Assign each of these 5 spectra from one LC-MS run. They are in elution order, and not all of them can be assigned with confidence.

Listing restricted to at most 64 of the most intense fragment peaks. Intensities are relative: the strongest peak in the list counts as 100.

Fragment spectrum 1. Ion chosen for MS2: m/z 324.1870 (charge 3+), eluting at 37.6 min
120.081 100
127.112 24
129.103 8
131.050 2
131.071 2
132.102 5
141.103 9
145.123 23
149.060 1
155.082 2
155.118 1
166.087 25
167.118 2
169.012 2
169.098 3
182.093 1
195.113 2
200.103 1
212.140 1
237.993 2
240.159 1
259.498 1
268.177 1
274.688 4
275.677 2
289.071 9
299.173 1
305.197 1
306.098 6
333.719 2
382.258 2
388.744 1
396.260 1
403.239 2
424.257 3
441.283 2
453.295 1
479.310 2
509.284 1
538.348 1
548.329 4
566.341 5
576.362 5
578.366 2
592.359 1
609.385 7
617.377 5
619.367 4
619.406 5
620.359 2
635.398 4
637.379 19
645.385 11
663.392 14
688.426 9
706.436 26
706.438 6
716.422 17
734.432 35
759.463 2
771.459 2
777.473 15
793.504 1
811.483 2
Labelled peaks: 166.087 -> y1 +F, 169.098 -> b2 +AP, 453.295 -> b4 +KR, 275.677 -> b5++ +P, 734.432 -> b7 +PS, 403.239 -> b8++ +A, 716.422 -> b7-H2O, 141.103 -> a2, 706.438 -> a7, 167.118 -> internal PP-CO, 195.113 -> internal PP, 382.258 -> internal PKR, 479.310 -> internal PKRP, 576.362 -> internal PKRPP, 663.392 -> internal PKRPPS, 120.081 -> immonium F
Interpretation: APKRPPSAF (prob. 99%)
Precursor error: -0.4 ppm
Residues the ladder does not order: A1-P2, K3-R4, P6-S7

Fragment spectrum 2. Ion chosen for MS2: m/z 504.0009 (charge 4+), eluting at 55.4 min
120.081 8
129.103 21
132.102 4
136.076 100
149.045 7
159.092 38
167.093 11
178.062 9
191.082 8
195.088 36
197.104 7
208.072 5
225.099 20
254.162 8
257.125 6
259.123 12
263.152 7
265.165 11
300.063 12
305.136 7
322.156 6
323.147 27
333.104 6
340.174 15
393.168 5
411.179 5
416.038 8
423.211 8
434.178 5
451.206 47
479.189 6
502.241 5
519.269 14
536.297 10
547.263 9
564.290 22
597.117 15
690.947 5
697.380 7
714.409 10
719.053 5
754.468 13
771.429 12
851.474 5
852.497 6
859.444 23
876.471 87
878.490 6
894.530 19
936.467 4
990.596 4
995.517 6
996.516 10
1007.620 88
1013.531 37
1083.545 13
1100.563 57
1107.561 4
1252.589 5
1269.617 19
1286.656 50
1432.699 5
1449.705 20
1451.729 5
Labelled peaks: 876.471 -> y8, 1013.531 -> y9 +H, 1100.563 -> y10 +S, 1449.705 -> y12 +YW, 195.088 -> b2 +GH, 323.147 -> b3 +Q, 451.206 -> b4 +Q, 564.290 -> b5 +L, 859.444 -> y8-NH3, 995.517 -> y9-H2O, 1083.545 -> y10-NH3, 1269.617 -> y11-NH3, 305.136 -> b3-H2O, 434.178 -> b4-NH3, 547.263 -> b5-NH3, 167.093 -> a2, 423.211 -> a4, 536.297 -> a5, 197.104 -> internal SH-CO, 225.099 -> internal SH, 254.162 -> internal PR, 257.125 -> internal QQ, 393.168 -> internal WSH-H2O, 411.179 -> internal WSH, 714.409 -> internal PRKFGQ, 120.081 -> immonium F, 136.076 -> immonium Y, 159.092 -> immonium W
Interpretation: GHQQLYWSHPRKFGQGS (prob. 98%)
Precursor error: -1.0 ppm
Residues the ladder does not order: G1-H2, Y6-W7, P10-S17

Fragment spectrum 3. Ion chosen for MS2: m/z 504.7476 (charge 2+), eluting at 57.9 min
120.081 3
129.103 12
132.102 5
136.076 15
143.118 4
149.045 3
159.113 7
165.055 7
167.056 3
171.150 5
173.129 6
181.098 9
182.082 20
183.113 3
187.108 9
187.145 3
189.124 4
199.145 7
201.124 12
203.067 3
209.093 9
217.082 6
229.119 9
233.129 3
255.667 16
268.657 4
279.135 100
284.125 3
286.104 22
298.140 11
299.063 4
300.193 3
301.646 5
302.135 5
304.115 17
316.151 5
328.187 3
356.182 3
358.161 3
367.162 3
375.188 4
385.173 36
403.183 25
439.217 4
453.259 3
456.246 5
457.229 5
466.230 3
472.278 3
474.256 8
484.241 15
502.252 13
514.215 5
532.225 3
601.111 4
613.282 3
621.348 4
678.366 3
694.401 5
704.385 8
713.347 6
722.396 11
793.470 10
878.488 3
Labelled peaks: 182.082 -> y1 +Y, 279.135 -> y2 +P, 187.108 -> b2 +VS, 302.135 -> b3 +D, 403.183 -> b4 +T, 502.252 -> b5 +V, 284.125 -> b3-H2O, 385.173 -> b4-H2O, 484.241 -> b5-H2O, 159.113 -> a2, 375.188 -> a4, 474.256 -> a5, 171.150 -> internal VV-CO, 173.129 -> internal TV-CO, 183.113 -> internal TV-H2O, 199.145 -> internal VV, 201.124 -> internal TV, 203.067 -> internal SD, 217.082 -> internal DT, 229.119 -> internal VE, 286.104 -> internal SDT-H2O, 298.140 -> internal DTV-H2O, 300.193 -> internal TVV, 304.115 -> internal SDT, 316.151 -> internal DTV, 328.187 -> internal VVE, 136.076 -> immonium Y
Interpretation: VSDTVVEPY (prob. 95%)
Precursor error: -0.5 ppm
Residues the ladder does not order: V1-S2, V6-E7

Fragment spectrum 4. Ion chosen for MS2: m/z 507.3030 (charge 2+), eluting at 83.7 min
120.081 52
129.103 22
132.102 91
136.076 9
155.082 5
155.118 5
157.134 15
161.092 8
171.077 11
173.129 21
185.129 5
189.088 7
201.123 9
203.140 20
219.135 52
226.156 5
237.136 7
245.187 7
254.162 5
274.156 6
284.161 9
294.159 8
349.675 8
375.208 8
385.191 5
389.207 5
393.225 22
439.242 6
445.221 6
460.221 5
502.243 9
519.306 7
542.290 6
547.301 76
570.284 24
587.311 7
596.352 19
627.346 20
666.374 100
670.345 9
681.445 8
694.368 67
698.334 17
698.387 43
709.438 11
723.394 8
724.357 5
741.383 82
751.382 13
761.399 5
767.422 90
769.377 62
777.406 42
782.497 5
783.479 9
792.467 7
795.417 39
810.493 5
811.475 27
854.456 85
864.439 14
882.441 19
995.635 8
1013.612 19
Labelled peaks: 132.102 -> y1 +L, 203.140 -> y2 +A, 226.156 -> b2 +KP, 627.346 -> b7, 698.387 -> b8 +A, 811.475 -> b9 +L, 185.129 -> y2-H2O, 783.479 -> a9
Interpretation: KPSGVSAALAL (prob. 75%) or LLRDEALAI (prob. 10%)
More than one peptide fits the precursor and some of the fragments.

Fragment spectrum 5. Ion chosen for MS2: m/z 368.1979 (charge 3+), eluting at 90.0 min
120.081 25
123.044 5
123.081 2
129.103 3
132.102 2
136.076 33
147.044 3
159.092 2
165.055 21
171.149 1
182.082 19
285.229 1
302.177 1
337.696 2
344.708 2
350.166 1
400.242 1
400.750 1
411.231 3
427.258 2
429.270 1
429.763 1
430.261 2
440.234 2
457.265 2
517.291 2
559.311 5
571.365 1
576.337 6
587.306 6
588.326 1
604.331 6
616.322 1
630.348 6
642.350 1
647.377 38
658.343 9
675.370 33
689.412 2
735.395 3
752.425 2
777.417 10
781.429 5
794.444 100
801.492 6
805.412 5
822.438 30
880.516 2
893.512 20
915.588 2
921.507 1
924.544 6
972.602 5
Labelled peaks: 182.082 -> y1 +Y, 400.242 -> b3 +RSR, 457.265 -> b4 +G, 604.331 -> b5 +F, 675.370 -> b6 +A, 822.438 -> b7 +F, 921.507 -> b8 +V, 440.234 -> b4-NH3, 587.306 -> b5-NH3, 658.343 -> b6-NH3, 805.412 -> b7-NH3, 429.270 -> a4, 576.337 -> a5, 647.377 -> a6, 794.444 -> a7, 893.512 -> a8, 120.081 -> immonium F, 136.076 -> immonium Y
Interpretation: RSRGFAFVY (prob. 99%)
Precursor error: -0.1 ppm
Residues the ladder does not order: R1-R3

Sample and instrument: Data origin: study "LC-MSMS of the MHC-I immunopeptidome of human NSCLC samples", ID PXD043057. The biological material was derived from Homo sapiens. The sample: material: lung tumor tissue; clinical group: non-small cell lung carcinoma; extract: MHC class I immunoprecipitation (W6/32), eluted peptides. The peptides were measured without protease digestion. These spectra were measured on orbitrap.